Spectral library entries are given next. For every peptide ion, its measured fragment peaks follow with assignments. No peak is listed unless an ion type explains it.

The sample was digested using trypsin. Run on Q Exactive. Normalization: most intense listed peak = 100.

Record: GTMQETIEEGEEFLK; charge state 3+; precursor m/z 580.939
120.081	100	imm(F)
129.103	28	y_1-H2O
130.087	26	y_1-NH3
131.082	12	a_2
141.066	7	b_2-H2O
147.113	47	y_1
159.076	22	b_2
169.061	6	internal-EG-H2O
187.071	30	internal-EG
187.144	16	internal-TI-CO
215.139	12	internal-TI
241.082	29	internal-EE-H2O
243.134	7	internal-IE
258.108	12	internal-QE
259.092	15	internal-EE
260.106	21	internal-MQ
260.197	17	y_2
272.106	13	b_3-H2O
277.119	5	internal-EF
298.103	14	internal-EEG-H2O
316.114	25	internal-EEG
389.149	8	internal-MQE
407.266	28	y_3
518.297	5	y_4-H2O
536.308	16	y_4
630.255	6	b_6-H2O
648.266	6	b_6
665.351	7	y_5
722.372	48	y_6
851.413	21	y_7
962.447	14	y_8-H2O
980.460	27	y_8
Probability: 0.99